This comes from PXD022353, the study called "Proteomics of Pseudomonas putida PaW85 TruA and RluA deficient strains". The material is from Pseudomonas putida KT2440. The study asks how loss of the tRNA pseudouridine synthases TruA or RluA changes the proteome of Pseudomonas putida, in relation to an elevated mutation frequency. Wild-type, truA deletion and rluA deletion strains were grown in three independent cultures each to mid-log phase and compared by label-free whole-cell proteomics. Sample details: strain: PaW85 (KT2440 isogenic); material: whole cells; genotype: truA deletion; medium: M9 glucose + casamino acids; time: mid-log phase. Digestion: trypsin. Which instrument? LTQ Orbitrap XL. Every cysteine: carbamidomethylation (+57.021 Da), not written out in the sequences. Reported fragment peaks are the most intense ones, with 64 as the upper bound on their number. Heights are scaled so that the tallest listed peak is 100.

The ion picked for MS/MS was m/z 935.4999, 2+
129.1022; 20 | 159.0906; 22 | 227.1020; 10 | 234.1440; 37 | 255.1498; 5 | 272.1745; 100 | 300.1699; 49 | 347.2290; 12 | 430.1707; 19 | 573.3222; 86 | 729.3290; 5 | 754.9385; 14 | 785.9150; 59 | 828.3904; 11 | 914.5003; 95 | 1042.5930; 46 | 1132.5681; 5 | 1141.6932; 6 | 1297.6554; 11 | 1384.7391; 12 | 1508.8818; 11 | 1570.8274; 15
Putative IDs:
  WIWDQVKPLMPELSK: 99%
Formula: C89H136N20O22S
Theoretical neutral mass: 1868.9859 Da
Matched intensity: 94%
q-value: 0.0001
Organism: Pseudomonas putida
Precursor neutral mass: 1868.985 Da
Marked peaks:
129.1022 → y1-H2O
159.0906 → immonium W
227.1020 → internal PE
234.1440 → y2
272.1745 → a2
300.1699 → b2
347.2290 → y3
430.1707 → internal WDQ
573.3222 → y5
729.3290 → b5
785.9150 → y13++
828.3904 → b6
914.5003 → y8
1042.5930 → y9
1297.6554 → b10
1384.7391 → y12
1570.8274 → y13